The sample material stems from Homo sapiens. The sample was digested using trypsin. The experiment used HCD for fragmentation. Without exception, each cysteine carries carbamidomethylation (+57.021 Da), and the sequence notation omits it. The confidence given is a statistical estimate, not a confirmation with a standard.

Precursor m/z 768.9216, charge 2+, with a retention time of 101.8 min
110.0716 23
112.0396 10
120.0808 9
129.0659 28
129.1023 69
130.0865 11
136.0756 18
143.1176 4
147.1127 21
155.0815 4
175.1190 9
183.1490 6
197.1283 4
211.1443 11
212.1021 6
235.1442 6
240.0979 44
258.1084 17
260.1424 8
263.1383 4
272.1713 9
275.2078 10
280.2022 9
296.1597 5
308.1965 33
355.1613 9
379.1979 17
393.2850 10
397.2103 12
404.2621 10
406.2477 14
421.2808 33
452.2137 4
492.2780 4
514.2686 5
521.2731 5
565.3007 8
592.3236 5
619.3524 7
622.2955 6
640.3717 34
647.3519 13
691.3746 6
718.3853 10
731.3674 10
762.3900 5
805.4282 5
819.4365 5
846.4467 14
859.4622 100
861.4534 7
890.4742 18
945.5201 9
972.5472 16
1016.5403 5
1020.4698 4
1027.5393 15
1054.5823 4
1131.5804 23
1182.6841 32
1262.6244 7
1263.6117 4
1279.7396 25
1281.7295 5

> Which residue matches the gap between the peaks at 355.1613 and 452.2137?
The observed gap, 97.0524, agrees with the residue mass of proline (P), 97.0528.

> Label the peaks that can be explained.
mz,ion
147.11,y1
404.26,y3
691.37,y6
859.46,y8
972.55,y9
1182.68,y11
1279.74,y12
640.37,y12++
258.11,b2
355.16,b3
452.21,b4
565.30,b5
129.10,y1-H2O
130.09,y1-NH3
240.10,b2-H2O
308.20,internal-PPL
421.28,internal-PPLL

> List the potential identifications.
(ac)-SQPPLLPASAETRK - 99%